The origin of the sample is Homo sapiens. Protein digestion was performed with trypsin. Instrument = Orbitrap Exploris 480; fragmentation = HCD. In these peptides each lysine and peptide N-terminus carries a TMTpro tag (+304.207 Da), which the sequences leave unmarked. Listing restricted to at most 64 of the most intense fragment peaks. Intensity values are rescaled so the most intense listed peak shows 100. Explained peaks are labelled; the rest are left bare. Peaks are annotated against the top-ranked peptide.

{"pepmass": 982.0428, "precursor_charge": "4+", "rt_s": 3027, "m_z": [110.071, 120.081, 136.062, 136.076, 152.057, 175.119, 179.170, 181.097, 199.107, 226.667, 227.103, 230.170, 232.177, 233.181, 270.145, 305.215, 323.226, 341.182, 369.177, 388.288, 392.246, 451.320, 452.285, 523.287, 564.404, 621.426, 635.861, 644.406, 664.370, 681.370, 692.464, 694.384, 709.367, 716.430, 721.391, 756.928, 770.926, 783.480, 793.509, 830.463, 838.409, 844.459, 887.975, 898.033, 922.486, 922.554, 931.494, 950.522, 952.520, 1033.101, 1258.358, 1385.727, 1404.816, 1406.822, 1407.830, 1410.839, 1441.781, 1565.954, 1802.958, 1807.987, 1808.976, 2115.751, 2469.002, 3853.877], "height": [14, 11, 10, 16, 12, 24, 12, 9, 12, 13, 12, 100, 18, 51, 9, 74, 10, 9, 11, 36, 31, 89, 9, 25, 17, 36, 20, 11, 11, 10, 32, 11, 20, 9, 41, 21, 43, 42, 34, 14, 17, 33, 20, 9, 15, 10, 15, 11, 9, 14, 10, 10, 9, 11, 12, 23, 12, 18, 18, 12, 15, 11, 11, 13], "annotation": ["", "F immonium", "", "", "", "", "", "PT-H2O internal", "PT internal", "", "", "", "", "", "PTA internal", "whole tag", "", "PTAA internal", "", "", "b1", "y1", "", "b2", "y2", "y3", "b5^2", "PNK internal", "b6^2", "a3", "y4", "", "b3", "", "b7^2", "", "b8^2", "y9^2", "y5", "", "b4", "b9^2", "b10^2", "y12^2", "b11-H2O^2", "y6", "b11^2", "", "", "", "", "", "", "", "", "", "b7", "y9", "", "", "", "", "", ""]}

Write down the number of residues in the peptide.
26 residues in total.

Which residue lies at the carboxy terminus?
Lysine (K)

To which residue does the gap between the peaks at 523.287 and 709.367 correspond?
The residue mass of tryptophan (W) is 186.079, which matches the gap of 186.080.

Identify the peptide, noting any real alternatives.
SMWEKGNVFSSPTAAGTPNKETAGLK (0.99)

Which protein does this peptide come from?
Caldesmon (CALD1, Q05682), residues 714 to 739.

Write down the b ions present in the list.
b1, b2, b3, b4, b5, b6, b7, b8, b9, b10 and b11.

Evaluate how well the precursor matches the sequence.
The calculated value is m/z 982.0463, and the resulting error is -3.6 ppm.

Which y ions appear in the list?
y1, y2, y3, y4, y5, y6, y9 and y12.